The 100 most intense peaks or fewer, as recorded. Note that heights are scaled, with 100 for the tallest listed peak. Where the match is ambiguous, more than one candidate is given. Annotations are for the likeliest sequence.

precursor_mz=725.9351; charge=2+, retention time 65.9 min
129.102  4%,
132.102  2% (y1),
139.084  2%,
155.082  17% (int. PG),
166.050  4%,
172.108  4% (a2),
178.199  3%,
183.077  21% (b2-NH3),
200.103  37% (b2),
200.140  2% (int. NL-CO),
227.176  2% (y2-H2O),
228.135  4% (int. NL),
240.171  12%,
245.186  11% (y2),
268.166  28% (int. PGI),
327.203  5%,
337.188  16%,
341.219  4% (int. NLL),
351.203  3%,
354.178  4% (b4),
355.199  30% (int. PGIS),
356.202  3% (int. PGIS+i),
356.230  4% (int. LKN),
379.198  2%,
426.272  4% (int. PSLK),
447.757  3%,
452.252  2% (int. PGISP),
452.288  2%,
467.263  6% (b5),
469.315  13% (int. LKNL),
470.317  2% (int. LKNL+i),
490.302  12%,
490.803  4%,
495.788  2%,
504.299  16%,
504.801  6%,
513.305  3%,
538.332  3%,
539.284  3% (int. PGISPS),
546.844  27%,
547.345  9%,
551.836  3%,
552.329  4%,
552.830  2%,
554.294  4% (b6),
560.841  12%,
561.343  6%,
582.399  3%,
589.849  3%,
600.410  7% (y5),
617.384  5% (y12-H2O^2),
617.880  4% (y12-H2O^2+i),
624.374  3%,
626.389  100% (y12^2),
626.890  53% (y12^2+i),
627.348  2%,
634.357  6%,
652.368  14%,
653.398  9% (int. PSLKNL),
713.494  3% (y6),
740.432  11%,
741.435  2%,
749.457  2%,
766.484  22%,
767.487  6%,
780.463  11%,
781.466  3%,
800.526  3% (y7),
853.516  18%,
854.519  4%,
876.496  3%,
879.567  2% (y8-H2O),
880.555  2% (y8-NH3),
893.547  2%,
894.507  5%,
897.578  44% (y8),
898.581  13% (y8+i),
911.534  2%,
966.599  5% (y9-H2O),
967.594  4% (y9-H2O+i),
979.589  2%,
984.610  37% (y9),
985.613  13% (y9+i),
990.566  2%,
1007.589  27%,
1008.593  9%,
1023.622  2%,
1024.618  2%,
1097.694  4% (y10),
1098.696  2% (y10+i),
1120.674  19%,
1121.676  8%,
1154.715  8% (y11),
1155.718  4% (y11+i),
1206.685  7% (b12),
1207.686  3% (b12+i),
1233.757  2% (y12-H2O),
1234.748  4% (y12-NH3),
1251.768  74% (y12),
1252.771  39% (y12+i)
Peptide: AQPGISPSLKNLLL (very high, 99%)
PTMs: none
Formula: C66H115N17O19
Calculated mass: 1449.8555 Da
Precursor error: +0.1 ppm
Cleavages seen: 10 of 13
Taxon: Physcomitrium patens
Residues whose order the peaks leave open: A1-Q2, K10-L12

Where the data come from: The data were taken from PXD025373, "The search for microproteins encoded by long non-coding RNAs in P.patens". Organism: Physcomitrium patens. Sample conditions: material: gametophore; extract: endogenous peptides. The peptides were measured without protease digestion. Acquisition details: instrument Q Exactive HF, fragmentation HCD.